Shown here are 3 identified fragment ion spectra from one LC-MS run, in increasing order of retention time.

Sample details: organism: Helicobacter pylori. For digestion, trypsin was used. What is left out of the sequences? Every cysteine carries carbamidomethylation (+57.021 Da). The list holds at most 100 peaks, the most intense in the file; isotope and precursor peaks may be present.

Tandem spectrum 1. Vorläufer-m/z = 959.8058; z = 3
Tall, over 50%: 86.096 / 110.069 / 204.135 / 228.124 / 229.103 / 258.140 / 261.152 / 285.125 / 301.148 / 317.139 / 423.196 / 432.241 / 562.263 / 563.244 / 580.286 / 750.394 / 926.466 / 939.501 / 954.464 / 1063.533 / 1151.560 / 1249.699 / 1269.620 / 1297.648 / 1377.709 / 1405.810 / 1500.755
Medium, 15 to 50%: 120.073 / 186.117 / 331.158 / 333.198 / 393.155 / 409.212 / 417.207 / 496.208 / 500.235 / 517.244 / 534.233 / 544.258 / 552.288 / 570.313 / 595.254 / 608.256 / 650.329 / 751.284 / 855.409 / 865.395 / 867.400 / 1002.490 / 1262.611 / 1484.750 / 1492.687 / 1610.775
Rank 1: INNTHFQFLFDFGMRMNFGKLDGK
ID confidence: 0.90
Labelled peaks: 86.096 = imm L/I; 110.069 = imm H; 204.135 = y2+; 301.148 = y3-H2O+; 333.198 = int FGK; 393.155 = int MNF; 432.241 = y4+; 552.288 = a5+; 562.263 = b5-H2O+; 563.244 = b5-NH3+; 580.286 = b5+; 855.409 = b7+; 926.466 = b15-NH3++; 1002.490 = b8+; 1262.611 = b10+; 1377.709 = b11+; 1500.755 = y13+

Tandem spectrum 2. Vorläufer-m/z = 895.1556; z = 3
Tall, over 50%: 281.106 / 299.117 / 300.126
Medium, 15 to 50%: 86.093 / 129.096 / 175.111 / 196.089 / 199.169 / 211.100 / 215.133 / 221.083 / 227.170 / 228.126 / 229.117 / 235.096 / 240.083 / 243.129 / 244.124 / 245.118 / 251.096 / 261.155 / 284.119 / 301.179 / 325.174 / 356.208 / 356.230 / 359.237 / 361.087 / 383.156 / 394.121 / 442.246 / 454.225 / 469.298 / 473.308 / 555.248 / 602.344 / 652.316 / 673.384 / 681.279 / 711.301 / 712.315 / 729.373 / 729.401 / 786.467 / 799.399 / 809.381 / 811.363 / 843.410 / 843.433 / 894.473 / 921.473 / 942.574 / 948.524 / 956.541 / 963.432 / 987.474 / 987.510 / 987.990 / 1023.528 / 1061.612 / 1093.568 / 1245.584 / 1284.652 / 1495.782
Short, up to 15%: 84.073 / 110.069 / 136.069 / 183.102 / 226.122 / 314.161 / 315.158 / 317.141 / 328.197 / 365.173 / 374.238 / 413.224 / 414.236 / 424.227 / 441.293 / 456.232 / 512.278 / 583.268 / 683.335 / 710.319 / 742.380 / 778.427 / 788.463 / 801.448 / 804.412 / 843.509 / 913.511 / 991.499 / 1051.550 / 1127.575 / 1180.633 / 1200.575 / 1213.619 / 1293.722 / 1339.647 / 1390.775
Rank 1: LLELLKPFSFSDLSHLNPTQLDR
ID confidence: 0.99
Labelled peaks: 86.093 = a1+; 110.069 = imm H; 227.170 = b2+; 356.208 = b3+; 413.224 = y7-H2O++; 469.298 = b4+; 729.401 = y6+; 843.433 = y7+; 956.541 = y8+; 987.474 = y17++; 987.990 = y17++ isotope; 1051.550 = y18++; 1093.568 = y9+; 1180.633 = y10+; 1293.722 = y11+; 1390.775 = b12+; 1495.782 = y13+

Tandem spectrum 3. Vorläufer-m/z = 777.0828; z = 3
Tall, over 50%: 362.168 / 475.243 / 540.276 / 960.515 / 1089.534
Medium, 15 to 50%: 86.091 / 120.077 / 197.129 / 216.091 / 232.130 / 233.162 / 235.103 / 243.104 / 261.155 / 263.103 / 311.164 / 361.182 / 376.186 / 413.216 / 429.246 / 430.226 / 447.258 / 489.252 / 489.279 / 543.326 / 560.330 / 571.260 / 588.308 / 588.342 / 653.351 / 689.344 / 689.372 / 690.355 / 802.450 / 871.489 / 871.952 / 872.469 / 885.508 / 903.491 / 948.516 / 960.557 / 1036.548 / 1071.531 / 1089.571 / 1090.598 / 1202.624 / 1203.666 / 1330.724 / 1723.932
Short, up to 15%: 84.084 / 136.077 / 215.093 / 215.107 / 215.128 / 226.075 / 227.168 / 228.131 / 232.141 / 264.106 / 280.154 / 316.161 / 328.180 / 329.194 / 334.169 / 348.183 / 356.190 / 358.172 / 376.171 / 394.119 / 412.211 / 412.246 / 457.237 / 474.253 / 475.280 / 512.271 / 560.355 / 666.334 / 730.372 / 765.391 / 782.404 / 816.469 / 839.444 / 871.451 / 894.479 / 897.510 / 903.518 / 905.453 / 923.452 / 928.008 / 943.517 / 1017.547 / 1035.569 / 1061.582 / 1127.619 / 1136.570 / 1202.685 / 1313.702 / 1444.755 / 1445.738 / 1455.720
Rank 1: VDFILPSLNQLEGTITNIEGR
ID confidence: 0.99
Labelled peaks: 215.107 = b2+; 232.141 = y2+; 334.169 = a3+; 356.190 = int LNQ; 361.182 = y3+; 362.168 = b3+; 376.186 = int DFI; 430.226 = int TITN; 447.258 = a4+; 457.237 = b4-H2O+; 474.253 = y4+; 475.243 = b4+; 489.279 = int DFIL; 540.276 = int PSLNQ; 588.308 = y5+; 588.342 = b5+; 689.344 = y6+; 802.450 = y7+; 871.451 = y16++; 885.508 = b8+; 903.491 = y8+; 928.008 = y17++; 943.517 = y9-NH3+; 960.515 = y9+; 1071.531 = y10-H2O+; 1089.571 = y10+; 1127.619 = b10+; 1202.624 = y11+; 1313.702 = y12-NH3+; 1330.724 = y12+; 1444.755 = y13+; 1445.738 = y13+ isotope; 1723.932 = b16-H2O+